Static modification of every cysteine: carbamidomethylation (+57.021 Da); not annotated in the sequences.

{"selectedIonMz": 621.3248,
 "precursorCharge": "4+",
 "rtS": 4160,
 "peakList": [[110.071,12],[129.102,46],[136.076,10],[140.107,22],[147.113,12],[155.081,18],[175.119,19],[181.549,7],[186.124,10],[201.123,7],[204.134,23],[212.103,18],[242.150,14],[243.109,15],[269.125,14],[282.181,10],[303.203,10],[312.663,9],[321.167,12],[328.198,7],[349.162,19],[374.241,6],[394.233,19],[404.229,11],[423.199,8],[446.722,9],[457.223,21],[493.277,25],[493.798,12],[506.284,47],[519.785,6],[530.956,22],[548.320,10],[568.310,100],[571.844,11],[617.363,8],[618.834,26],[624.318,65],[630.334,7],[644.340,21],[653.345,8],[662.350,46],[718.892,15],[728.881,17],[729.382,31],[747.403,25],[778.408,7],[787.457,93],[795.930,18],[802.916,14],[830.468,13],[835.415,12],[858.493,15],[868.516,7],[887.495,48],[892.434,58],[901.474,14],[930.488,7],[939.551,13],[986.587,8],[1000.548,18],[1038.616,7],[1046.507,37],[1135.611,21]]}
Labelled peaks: 175.119 = y1 +R | 506.284 = y4 +PPH | 787.457 = y6 +PK[Propionyl] | 394.233 = y6 2+ | 519.785 = y9 2+ +GGH | 1135.611 = y10 +P | 568.310 = y10 2+ | 618.834 = y11 2+ +T | 662.350 = y12 2+ +S | 718.892 = y13 2+ +L | 747.403 = y14 2+ +G | 795.930 = y15 2+ +P | 530.956 = y15 3+ | 624.318 = b6 | 312.663 = b6 2+ | 835.415 = b9 +PGG | 892.434 = b10 +G | 446.722 = b10 2+ | 1046.507 = b12 +PG | 653.345 = y12-H2O 2+ | 155.081 = int PG | 201.123 = int LS | 212.103 = int PGG | 269.125 = int PGGG | 282.181 = int PK[Propionyl] | 349.162 = int PGGH | 423.199 = int PGGGPG | 493.277 = int PGGPK[Propionyl] | 630.334 = int PGGHPK[Propionyl] | 110.071 = H immonium
Match: MPGGPK[Propionyl]PGGGPGLSTPGGHPK[Propionyl]PPHR
Match confidence: 0.40

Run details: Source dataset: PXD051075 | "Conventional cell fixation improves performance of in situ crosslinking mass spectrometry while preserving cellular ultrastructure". Species listed for the study: Escherichia coli and Homo sapiens. Sample details: strain: A549; material: cells; treatment: no fixation; dose: 1 mM labeling reagent; time: 30 min labeling; medium: Ham's F-12K with 10% FBS. Proteolytic enzyme: trypsin. Instrument = Orbitrap Eclipse; fragmentation = HCD.